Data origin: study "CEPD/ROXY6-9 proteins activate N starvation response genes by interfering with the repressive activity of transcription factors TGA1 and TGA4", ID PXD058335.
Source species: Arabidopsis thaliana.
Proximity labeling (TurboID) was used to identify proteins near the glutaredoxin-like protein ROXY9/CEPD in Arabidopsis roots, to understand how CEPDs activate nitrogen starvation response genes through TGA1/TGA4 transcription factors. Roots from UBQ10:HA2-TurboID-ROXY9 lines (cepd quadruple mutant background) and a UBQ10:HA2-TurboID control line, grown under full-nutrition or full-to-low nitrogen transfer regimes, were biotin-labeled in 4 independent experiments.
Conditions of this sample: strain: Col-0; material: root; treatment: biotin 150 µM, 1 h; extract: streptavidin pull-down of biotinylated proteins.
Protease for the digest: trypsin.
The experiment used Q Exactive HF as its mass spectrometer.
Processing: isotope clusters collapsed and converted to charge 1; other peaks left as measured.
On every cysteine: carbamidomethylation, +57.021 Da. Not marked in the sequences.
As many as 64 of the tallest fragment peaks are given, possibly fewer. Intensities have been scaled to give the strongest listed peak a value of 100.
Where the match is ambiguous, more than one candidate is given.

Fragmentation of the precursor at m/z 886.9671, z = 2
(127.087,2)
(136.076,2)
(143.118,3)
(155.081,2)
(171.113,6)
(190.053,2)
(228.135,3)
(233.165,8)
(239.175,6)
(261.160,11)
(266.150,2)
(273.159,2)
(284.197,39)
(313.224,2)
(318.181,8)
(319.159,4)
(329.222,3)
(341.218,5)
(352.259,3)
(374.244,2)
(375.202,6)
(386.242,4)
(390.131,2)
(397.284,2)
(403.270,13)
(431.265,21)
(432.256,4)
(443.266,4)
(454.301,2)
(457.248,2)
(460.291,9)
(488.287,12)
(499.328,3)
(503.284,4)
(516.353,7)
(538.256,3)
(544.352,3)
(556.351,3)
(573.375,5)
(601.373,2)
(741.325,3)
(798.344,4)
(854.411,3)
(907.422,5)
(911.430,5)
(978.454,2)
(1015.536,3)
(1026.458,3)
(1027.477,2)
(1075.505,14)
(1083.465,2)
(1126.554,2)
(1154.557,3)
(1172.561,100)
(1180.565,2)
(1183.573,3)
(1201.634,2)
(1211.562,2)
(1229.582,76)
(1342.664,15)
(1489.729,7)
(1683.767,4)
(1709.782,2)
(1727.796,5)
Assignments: 319.159 is y3, 503.284 is y5, 907.422 is y9, 978.454 is y10, 1075.505 is y11, 538.256 is y11++, 1172.561 is y12, 1229.582 is y13, 1342.664 is y14, 1489.729 is y15, 171.113 is b2, 284.197 is b3, 431.265 is b4, 544.352 is b5, 601.373 is b6, 1154.557 is y12-H2O, 1211.562 is y13-H2O, 143.118 is a2, 403.270 is a4, 516.353 is a5, 573.375 is a6, 127.087 is internal GP-CO, 155.081 is internal GP, 233.165 is internal IF-CO, 261.160 is internal IF, 266.150 is internal PPA, 318.181 is internal FLG, 374.244 is internal IIF
Proposed peptides:
  GIIFLGPPASS(+27.99)MAALGDK	45%
  GIIFLGPPAS(+27.99)SMAALGDK	45%
The fragments leave the site open.